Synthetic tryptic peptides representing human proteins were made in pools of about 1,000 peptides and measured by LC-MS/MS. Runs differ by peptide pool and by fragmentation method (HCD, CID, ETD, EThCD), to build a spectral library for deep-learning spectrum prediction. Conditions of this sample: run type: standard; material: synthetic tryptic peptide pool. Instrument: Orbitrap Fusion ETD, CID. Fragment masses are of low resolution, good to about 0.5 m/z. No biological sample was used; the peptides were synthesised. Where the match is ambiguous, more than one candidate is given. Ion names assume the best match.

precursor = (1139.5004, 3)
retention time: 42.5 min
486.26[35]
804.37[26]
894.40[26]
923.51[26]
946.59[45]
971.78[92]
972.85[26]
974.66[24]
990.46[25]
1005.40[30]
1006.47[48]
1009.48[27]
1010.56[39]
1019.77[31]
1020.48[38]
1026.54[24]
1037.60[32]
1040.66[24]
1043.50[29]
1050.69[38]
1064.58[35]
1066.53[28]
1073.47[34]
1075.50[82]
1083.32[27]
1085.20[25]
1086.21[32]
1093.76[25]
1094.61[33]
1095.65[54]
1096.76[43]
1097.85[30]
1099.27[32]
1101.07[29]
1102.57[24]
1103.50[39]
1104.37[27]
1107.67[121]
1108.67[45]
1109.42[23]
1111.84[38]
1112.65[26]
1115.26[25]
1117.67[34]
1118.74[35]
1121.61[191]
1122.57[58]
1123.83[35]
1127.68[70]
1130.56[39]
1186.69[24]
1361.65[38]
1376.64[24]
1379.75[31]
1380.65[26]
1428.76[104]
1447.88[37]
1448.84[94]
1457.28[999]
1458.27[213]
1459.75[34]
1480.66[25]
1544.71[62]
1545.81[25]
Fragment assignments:
b5-H2O+ 486.26
y6+ 804.37
y24+++ 971.78
y8+ 1005.40
y17++ 1043.50
y24++ 1457.28
Assignment: DSTSIPNDTDWVHLNTLQC[+57.0215]N[+0.9840]VNSYSSYER [0.20] or DSTSIPNDTDWVHLNTLQC[+57.0215]NVN[+0.9840]SYSSYER [0.05] or something else [0.75]
Too few site-determining ions to place the modification firmly.